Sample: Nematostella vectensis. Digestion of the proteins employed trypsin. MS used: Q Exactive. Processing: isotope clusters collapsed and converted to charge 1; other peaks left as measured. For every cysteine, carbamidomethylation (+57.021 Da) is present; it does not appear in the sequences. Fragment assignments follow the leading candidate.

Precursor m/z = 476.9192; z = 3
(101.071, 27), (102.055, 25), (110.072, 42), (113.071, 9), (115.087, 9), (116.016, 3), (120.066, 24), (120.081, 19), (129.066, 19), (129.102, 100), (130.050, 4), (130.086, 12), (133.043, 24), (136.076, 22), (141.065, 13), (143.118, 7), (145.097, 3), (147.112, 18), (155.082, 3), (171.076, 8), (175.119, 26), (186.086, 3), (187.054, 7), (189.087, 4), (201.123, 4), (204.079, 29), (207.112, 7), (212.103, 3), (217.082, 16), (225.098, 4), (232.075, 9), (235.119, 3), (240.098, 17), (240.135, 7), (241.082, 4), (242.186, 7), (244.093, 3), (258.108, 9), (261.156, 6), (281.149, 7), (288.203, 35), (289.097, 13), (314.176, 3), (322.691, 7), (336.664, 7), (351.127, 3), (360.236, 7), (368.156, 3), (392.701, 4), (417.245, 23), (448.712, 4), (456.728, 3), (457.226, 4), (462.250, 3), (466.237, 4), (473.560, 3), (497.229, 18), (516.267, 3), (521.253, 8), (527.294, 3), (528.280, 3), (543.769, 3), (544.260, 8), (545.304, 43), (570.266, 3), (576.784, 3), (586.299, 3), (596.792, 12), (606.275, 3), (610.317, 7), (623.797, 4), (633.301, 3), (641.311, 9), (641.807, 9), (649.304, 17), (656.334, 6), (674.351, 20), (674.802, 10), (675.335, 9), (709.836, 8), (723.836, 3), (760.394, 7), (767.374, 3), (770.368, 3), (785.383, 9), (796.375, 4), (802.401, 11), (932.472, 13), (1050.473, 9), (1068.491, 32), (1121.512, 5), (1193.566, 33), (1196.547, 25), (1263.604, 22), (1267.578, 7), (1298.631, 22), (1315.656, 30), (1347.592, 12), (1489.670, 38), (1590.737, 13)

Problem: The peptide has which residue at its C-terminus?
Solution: Arginine [R].

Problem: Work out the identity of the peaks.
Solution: y_1 (175.119) | y_2 (288.203) | y_3 (417.245) | y_4 (545.304) | y_5 (674.351) | y_6 (802.401) | y_10 (1315.656) | b_2 (242.186) | b_5++ (314.176) | y_4-H2O (527.294) | y_4-NH3 (528.280) | y_5-H2O (656.334) | y_6-NH3 (785.383) | y_6-H2O++ (392.701) | y_7-H2O++ (456.728) | y_7-NH3++ (457.226) | y_8-NH3++ (521.253) | y_10-NH3 (1298.631) | b_5-NH3 (610.317) | Q immonium (101.071) | E immonium (102.055)

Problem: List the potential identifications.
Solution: IKEQQQEQEIR (99%)

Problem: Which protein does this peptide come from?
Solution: Meiosis-specific nuclear structural protein 1 (NEMVEDRAFT_v1g176892, A7REQ0), residues 82 to 92.

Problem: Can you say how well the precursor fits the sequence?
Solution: Referenced to the computed m/z of 476.9196, the error is -0.8 ppm.

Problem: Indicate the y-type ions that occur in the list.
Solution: y1, y2, y3, y4, y5, y6 and y10.

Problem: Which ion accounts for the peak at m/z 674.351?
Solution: The ion observed at m/z 674.351 is y_5. It represents the last 5 residues (EQEIR), charge 1+.